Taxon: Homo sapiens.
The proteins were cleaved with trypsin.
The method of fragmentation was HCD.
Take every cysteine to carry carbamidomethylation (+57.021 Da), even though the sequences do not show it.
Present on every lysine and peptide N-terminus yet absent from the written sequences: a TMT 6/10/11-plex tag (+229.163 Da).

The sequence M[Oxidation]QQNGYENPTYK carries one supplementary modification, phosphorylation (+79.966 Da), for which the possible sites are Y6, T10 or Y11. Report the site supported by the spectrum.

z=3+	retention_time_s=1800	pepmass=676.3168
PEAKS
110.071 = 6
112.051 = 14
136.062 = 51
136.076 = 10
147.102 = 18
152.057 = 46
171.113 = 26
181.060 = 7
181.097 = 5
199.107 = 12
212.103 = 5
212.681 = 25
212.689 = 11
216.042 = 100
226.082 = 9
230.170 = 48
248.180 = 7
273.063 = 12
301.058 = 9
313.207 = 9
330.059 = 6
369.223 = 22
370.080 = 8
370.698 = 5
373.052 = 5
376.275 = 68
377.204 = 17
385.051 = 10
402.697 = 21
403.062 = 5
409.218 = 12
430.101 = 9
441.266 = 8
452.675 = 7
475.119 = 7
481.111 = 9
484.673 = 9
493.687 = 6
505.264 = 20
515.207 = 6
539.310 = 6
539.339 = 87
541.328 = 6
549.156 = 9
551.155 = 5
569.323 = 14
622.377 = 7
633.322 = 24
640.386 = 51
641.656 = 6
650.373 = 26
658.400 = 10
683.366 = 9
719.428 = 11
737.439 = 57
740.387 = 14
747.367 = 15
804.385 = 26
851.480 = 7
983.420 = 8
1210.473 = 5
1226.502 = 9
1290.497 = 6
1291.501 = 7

Localization to Y6 is in line with y4^2 at 369.223, y3 at 640.386 and y4 at 737.439; localization to T10 is not. On the basis of y2 at 539.339, y3 at 640.386 and y4 at 737.439, the site that fits is Y6, not Y11. The modified residue is Y6: M[Oxidation]QQNGY[Phospho]ENPTYK.

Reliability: almost certain
Annotation:
mz,ion
216.042,imm Y(ph)
539.339,y2
376.275,y1
737.439,y4
640.386,y3
230.170,tag ion
804.385,b5
633.322,b3
369.223,y4^2
505.264,b2
377.204,b1
747.367,b4
740.387,b5-CH4SO
569.323,b3-CH4SO
719.428,y4-H2O
136.076,imm Y
683.366,b4-CH4SO
1226.502,b8-CH4SO
430.101,internal GY[Phospho]E
441.266,b2-CH4SO
983.420,b6-CH4SO
851.480,y5
622.377,y3-H2O
1291.501,b8+i
1290.497,b8